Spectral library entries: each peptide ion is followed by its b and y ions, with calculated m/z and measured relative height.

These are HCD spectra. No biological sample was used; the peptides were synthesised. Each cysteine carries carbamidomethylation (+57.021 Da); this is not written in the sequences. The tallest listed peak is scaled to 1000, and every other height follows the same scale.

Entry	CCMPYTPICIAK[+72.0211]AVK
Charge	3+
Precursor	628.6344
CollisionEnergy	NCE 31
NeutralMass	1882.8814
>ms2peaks
147.113[1000] "y1"
159.113[15] "y3++"
317.218[429] "y3"
517.334[492] "y4"
588.372[888] "y5"
701.456[784] "y6"
869.395[23] "b14++"
1296.524[79] "b10"

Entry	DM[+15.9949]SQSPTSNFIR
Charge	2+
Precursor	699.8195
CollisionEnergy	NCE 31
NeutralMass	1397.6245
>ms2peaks
175.119[607] "y1"
263.070[611] "b2"
288.203[108] "y2"
350.102[195] "b3"
417.727[61] "y7++"
435.271[54] "y3"
478.160[55] "b4"
549.314[55] "y4"
565.192[76] "b5"
636.346[90] "y5"
642.306[18] "y11++"
737.394[68] "y6"
834.447[1000] "y7"
921.479[645] "y8"
1049.537[164] "y9"
1111.436[9] "b10"
1136.569[390] "y10"

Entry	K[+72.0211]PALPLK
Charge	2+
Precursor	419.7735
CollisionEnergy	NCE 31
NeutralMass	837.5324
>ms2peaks
147.113[757] "y1"
260.197[94] "y2"
271.189[87] "y5++"
298.176[138] "b2"
319.715[281] "y6++"
357.250[683] "y3"
369.213[223] "b3"
470.334[121] "y4"
482.297[390] "b4"
541.371[233] "y5"
579.350[91] "b5"
638.424[1000] "y6"
692.434[101] "b6"

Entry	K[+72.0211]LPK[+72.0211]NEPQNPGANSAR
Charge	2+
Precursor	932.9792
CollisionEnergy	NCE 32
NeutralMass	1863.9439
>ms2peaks
175.119[831] "y1"
314.207[452] "b2"
333.188[54] "y3"
447.231[186] "y4"
518.268[106] "y5"
575.290[185] "y6"
672.342[1000] "y7"
674.349[112] "b11++"
776.379[558] "y14++"
786.385[363] "y8"
810.405[256] "b14++"
914.444[76] "y9"
1011.497[834] "y10"
1140.539[406] "y11"
1254.582[320] "y12"
1454.698[112] "y13"
1551.751[303] "y14"

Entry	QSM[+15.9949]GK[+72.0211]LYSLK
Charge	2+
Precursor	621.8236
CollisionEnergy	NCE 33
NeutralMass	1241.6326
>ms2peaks
147.113[546] "y1"
216.098[155] "b2"
260.197[46] "y2"
312.192[24] "y5++"
347.229[429] "y3"
514.278[371] "y8++"
623.376[33] "y5"
1027.549[1000] "y8"
1096.534[449] "b9"

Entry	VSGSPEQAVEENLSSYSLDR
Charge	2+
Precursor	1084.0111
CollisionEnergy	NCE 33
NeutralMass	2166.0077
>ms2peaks
175.119[348] "y1"
187.108[78] "b2"
244.129[122] "b3"
290.146[80] "y2"
331.161[105] "b4"
403.230[68] "y3"
428.214[38] "b5"
490.262[216] "y4"
557.257[32] "b6"
653.325[105] "y5"
685.315[41] "b7"
740.357[236] "y6"
756.352[85] "b8"
827.389[445] "y7"
855.421[58] "b9"
918.934[111] "y16++"
940.473[186] "y8"
984.463[22] "b10"
1054.516[318] "y9"
1183.559[424] "y10"
1312.602[1000] "y11"
1411.670[659] "y12"
1482.707[557] "y13"
1610.766[154] "y14"
1739.808[52] "y15"
1836.861[135] "y16"